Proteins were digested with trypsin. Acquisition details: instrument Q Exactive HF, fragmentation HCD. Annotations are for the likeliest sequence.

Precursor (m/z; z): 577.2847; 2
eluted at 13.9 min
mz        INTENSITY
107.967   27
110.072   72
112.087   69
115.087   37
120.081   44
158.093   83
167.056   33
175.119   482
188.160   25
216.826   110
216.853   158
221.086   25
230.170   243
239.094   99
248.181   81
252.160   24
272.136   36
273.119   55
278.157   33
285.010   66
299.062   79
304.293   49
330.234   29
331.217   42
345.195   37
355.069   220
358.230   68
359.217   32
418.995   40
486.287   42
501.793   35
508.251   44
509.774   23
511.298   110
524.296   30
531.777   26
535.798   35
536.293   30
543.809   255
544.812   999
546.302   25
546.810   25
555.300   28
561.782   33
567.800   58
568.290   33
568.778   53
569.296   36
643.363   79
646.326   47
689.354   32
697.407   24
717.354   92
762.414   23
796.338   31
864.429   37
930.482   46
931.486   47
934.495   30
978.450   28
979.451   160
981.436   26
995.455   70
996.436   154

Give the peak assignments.
112.087 -> imm. R-NH3 | 120.081 -> imm. F | 158.093 -> y1-NH3 | 175.119 -> y1 | 230.170 -> cleaved tag | 272.136 -> y2-H2O | 273.119 -> y2-NH3 | 330.234 -> a1 | 358.230 -> b1 | 486.287 -> b2 | 508.251 -> y4 | 568.778 -> precursor-NH3^2 | 646.326 -> b3 | 717.354 -> b4 | 796.338 -> y6 | 864.429 -> b5 | 979.451 -> b6

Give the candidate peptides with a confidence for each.
[TMT6plex]-QQC[Carbamidomethyl]AFDR (99%)

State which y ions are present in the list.
y1, y4 and y6.

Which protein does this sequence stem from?
Protein FAM76B (Fam76b, A0A8I6AI20), residues 108 to 114 (shared; other genes: 1).

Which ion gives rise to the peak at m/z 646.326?
The m/z 646.326 peak is b3, meaning the first 3 residues (QQC), charge 1+.